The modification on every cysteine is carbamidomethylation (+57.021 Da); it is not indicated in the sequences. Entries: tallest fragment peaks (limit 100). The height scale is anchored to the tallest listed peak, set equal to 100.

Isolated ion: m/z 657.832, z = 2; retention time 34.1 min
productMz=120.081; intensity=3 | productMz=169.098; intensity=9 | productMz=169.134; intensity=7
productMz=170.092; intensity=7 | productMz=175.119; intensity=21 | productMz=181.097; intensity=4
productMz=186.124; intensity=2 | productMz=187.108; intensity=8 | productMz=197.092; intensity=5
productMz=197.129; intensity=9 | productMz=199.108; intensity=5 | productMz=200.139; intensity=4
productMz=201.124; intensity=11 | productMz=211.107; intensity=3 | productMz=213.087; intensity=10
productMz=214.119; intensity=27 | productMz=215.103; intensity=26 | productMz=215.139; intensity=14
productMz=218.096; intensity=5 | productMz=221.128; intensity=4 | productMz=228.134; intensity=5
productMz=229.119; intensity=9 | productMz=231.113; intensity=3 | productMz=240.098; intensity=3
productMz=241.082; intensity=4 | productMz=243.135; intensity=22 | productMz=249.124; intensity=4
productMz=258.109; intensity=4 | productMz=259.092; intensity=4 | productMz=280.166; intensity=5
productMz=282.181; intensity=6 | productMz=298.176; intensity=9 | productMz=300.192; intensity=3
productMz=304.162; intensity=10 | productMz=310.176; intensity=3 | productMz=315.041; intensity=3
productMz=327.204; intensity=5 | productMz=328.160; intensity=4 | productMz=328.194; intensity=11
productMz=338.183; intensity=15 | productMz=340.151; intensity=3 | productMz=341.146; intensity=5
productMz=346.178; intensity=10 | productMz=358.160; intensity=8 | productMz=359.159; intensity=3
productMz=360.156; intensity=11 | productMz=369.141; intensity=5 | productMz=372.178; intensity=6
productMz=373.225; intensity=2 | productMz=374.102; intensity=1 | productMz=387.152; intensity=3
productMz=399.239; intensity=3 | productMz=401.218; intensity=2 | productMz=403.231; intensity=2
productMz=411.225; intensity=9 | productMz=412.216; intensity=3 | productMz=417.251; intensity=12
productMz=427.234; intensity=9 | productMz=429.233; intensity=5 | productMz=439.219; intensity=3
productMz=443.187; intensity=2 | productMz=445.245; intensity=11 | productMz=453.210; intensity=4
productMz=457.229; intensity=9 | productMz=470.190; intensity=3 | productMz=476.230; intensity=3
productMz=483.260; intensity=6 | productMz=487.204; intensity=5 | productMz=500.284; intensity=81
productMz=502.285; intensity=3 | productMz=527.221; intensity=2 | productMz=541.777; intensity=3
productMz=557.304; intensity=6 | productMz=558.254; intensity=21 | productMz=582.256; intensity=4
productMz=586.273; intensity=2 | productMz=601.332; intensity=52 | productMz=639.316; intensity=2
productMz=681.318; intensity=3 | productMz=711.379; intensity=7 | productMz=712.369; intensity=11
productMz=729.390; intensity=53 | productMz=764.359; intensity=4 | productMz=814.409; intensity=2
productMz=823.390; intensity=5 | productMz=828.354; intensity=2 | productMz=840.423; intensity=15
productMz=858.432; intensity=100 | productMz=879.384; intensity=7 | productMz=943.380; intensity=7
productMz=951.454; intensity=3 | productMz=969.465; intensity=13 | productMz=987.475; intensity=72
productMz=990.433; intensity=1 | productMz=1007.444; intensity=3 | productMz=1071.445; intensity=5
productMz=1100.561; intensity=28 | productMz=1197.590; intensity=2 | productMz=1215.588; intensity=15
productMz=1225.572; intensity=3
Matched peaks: y1 +R (175.12) | y2 +E (304.16) | y3 +V (403.23) | y4 +P (500.28) | y5 +T (601.33) | y6 +Q (729.39) | y7 +E (858.43) | y8 +E (987.48) | y9 +L (1100.56) | y10 +N(deam) (1215.59) | b2 +VN(deam) (215.10) | b4 +LE (457.23) | b5 +E (586.27) | y4-NH3 (483.26) | y6-H2O (711.38) | y6-NH3 (712.37) | y7-H2O (840.42) | y8-H2O (969.47) | y9-H2O++ (541.78) | b2-H2O (197.09) | b3-H2O (310.18) | b4-H2O (439.22) | a2 (187.11) | a3 (300.19) | a4 (429.23) | internal PV-CO (169.13) | internal TP-H2O (181.10) | internal PV (197.13) | internal TP (199.11) | internal N(deam)L-CO (201.12) | internal LE-CO (215.14) | internal N(deam)L (229.12) | internal EQ-H2O (240.10) | internal EE-H2O (241.08) | internal LE (243.14) | internal EQ (258.11) | internal EE (259.09) | internal TPV-H2O (280.17) | internal TPV (298.18) | internal N(deam)LE-H2O (340.15) | internal EQT-H2O (341.15) | internal N(deam)LE (358.16) | internal EQT (359.16) | internal EEQ-H2O (369.14) | internal LEE (372.18) | internal EEQ (387.15) | internal N(deam)LEE (487.20)
Putative peptide: VN(deam)LEEQTPVER (99%)
Molecular formula: C55H91N15O22 | Theoretical neutral mass: 1313.6463 Da | Matched intensity: 70% | Cleavages seen: 10 of 10 | Species: Homo sapiens | Precursor neutral mass: 1313.649 Da | Stretches of unproven order: none

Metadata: Species of origin: Homo sapiens. Digestion was done with trypsin. Precursors were fragmented using HCD.